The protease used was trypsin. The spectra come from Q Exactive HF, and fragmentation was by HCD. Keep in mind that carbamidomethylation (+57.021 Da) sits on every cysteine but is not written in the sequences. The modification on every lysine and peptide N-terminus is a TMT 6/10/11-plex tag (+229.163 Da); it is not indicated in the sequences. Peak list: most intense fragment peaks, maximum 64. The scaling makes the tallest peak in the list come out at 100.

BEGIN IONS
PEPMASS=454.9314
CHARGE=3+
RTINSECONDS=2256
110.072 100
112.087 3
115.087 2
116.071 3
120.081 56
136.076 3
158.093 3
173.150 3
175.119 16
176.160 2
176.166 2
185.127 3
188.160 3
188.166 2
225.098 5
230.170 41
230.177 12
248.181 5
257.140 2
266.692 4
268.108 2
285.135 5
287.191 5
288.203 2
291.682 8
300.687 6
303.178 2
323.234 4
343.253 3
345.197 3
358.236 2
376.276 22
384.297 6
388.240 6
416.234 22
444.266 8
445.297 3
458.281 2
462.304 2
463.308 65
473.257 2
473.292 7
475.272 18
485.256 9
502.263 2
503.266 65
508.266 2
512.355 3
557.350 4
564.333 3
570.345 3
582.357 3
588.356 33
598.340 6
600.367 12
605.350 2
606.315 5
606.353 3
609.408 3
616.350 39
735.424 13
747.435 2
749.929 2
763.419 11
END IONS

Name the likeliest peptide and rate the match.
GESLFHSK (firm, 99%)

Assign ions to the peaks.
y1 = 376.276 | y2 = 463.308 | y3 = 600.367 | y3^2 = 300.687 | y4 = 747.435 | b1 = 287.191 | b2 = 416.234 | b3 = 503.266 | b4 = 616.350 | b5 = 763.419 | y2-H2O = 445.297 | y3-H2O = 582.357 | y3-H2O^2 = 291.682 | b3-H2O = 485.256 | b4-H2O = 598.340 | a2 = 388.240 | a3 = 475.272 | a4 = 588.356 | a5 = 735.424 | int HS = 225.098 | int FH-CO = 257.140 | int FH = 285.135 | H immonium = 110.072 | F immonium = 120.081 | whole tag = 230.170